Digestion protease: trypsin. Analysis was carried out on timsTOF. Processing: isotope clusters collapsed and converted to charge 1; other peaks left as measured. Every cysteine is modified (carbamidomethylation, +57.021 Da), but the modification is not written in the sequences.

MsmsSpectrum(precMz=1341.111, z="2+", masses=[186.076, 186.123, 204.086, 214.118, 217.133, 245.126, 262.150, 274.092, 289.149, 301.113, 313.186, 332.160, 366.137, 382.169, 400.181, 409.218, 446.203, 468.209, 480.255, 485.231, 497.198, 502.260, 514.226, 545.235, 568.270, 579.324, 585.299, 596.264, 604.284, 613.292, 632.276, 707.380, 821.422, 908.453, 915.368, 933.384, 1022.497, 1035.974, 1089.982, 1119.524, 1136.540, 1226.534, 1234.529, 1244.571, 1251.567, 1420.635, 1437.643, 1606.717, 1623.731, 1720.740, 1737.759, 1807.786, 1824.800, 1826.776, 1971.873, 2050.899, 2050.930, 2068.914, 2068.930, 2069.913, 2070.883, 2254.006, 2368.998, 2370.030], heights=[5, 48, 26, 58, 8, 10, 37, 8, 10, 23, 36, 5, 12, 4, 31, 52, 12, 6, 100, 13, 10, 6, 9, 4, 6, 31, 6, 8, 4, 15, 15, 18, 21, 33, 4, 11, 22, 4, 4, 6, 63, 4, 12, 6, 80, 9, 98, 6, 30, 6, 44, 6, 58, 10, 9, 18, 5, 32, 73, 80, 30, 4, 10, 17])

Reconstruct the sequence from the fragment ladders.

At charge 2+, a precursor m/z of 1341.111 gives a neutral mass of 2680.207 Da.

Series: y; read from: C-terminus; start: water plus a proton (19.018):
y2 262.150: +243.132 = a gap that could be D + K, or R + S
y3 409.218: +147.068 = F
y4 480.255: +71.037 = A
y5 579.324: +99.069 = V
y6 707.380: +128.056 = Q
y7 821.422: +114.042 = N
y8 908.453: +87.031 = S
y9 1022.497: +114.044 = N
y10 1136.540: +114.043 = N
y11 1251.567: +115.027 = D
y12 1437.643: +186.076 = W
y13 1623.731: +186.088 = W
y14 1737.759: +114.028 = N
y15 1824.800: +87.041 = S
y16 1971.873: +147.073 = F
y17 2068.930: +97.057 = P
y19 2254.006: +185.076 = a gap that could be A + N, or G + Q
From: last y ion; to: whole peptide (MH+); difference: 427.21 = an unread stretch

b series, read from the N-terminus, beginning at a proton (1.007):
b2 214.118: +213.111 = a gap that could be G + R, or N + V
b3 313.186: +99.068 = V
b5 485.231: +172.045 = a gap that could be D + G
b6 613.292: +128.061 = Q
b ion 1244.571: +631.279 = an unread stretch

Across the two ladders, b 313.186 to the complement of y 2254.006: 115.03 = maybe D
Across the two ladders, b 485.231 to the complement of y 2254.006: 57.01 = G

From these steps alone: [213.111]V[115.03]GQPFSNWWDNNSNQVAF[243.132].

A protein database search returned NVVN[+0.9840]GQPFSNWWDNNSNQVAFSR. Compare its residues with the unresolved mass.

213.111 = NV (calculated 213.111)
115.03 = N[+0.9840] (calculated 115.027)
243.132 = SR (calculated 243.133)
Total: 2680.205 Da calculated, 2680.207 Da from the precursor.

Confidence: confident
Interpreted peaks: a2 (186.123) | b2 (214.118) | y2-NH3 (245.126) | y2 (262.150) | internal-N[+0.9840]GQ (301.113) | b3 (313.186) | internal-PFS (332.160) | internal-VN[+0.9840]GQ (400.181) | y3 (409.218) | internal-PFSN (446.203) | b5-NH3 (468.209) | y4 (480.255) | b5 (485.231) | y5 (579.324) | a6 (585.299) | b6-NH3 (596.264) | b6 (613.292) | internal-PFSNW (632.276) | y6 (707.380) | y7 (821.422) | y8 (908.453) | y9 (1022.497) | y18-H2O^2 (1089.982) | y10-NH3 (1119.524) | y10 (1136.540) | b11 (1244.571) | y11 (1251.567) | y12 (1437.643) | y13 (1623.731) | y14-NH3 (1720.740) | y14 (1737.759) | y15-NH3 (1807.786) | y15 (1824.800) | y16 (1971.873) | y17 (2068.930) | y19 (2254.006)